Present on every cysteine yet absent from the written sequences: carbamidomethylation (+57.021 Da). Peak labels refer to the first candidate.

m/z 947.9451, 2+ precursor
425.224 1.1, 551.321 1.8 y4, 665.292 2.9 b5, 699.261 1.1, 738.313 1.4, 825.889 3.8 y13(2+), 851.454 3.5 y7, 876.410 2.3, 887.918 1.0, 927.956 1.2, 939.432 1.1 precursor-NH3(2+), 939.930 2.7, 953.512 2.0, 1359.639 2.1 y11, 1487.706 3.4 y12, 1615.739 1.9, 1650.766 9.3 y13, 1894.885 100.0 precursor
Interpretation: MIYQEYDTGKDQYIK, highly likely, 90%
Modified residues: none
Chemical formula: C85H127N19O28S
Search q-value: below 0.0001
Residues whose order the peaks leave open: M1-I2, Y6-T8, G9-D11, Q12-K15

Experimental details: Digestion of the proteins employed trypsin. These spectra were measured on timsTOF Pro.